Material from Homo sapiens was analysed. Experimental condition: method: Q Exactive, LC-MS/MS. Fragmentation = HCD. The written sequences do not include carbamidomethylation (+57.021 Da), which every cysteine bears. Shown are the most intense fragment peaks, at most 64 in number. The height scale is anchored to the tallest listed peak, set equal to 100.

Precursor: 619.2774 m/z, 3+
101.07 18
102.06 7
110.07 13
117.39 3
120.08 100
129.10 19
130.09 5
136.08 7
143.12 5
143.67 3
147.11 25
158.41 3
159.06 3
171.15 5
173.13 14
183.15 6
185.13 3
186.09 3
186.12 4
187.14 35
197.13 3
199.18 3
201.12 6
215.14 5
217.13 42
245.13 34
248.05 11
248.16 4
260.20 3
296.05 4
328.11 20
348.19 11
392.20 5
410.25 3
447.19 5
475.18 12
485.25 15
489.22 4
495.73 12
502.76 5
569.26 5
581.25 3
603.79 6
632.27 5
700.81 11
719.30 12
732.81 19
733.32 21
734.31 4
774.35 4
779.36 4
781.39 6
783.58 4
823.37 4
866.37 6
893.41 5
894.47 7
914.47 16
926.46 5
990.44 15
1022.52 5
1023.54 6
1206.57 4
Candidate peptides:
#1 FPFPDDFPNFM(ox)HNSK (99%)
PTMs: oxidation on M11
Theoretical neutral mass: 1854.8036 Da
Error: +3.7 ppm
Backbone bonds with an ion: 10 of 14
Source protein: Flavin-containing monooxygenase 3 (FMO3, P31513)
Protein positions: 72-86
Species: Homo sapiens
Observed mass: 1854.810 Da
Residues whose order the peaks leave open: F1-P2, P4-D6, N13-S14
Peak annotations:
m/z 110.07: immonium H
m/z 120.08: immonium F
m/z 129.10: y1-H2O+
m/z 130.09: y1-NH3+
m/z 147.11: y1+
m/z 217.13: a2+
m/z 245.13: b2+
m/z 328.11: int. PDD
m/z 348.19: y3+
m/z 392.20: b3+
m/z 475.18: int. FPDD
m/z 485.25: y4+
m/z 495.73: y8++
m/z 569.26: y9++
m/z 632.27: y5+
m/z 700.81: y12-CH4SO++
m/z 719.30: b6+
m/z 732.81: y12++
m/z 779.36: y6+
m/z 866.37: b7+
m/z 893.41: y7+
m/z 926.46: y8-CH4SO+
m/z 990.44: y8+